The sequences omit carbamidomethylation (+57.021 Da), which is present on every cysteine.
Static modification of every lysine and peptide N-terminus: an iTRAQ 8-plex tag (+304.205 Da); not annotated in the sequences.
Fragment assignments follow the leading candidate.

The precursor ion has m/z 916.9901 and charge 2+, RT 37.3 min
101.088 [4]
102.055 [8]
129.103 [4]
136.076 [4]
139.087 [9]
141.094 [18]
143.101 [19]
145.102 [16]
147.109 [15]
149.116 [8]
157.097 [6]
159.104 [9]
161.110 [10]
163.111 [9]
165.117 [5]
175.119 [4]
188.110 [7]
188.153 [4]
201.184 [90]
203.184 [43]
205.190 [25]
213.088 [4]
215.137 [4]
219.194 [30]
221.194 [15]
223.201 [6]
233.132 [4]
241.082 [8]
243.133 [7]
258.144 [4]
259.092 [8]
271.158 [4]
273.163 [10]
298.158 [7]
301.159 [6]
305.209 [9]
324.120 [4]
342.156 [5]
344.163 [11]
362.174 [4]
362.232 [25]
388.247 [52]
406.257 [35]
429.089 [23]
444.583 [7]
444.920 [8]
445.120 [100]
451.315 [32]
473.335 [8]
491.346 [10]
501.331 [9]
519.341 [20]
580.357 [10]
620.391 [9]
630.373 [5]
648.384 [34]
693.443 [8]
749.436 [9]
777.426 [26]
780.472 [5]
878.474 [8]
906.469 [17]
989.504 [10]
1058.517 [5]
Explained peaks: 102.055: imm(E), 305.209: tag ion, 406.257: b1, 451.315: y1, 491.346: a2, 501.331: b2-H2O, 519.341: b2, 580.357: y2, 620.391: a3, 630.373: b3-H2O, 648.384: b3, 693.443: y3, 749.436: a4, 777.426: b4, 780.472: y4, 878.474: a5, 906.469: b5, 989.504: b6-CH4SO
Putative IDs:
- TLEEEM(+15.99)SLEK	0.99
Modifications: oxidation on M6
Chemical formula: C64[13C]14H133N17[15N]2O28S
Share of listed intensity explained: 28%
Precursor neutral mass: 1831.966 Da
Order not fixed by the main ion series: none

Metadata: The origin of the sample is Rattus rattus. Proteins were proteolysed with trypsin. Spectra from LTQ Orbitrap Velos, fragmentation method HCD.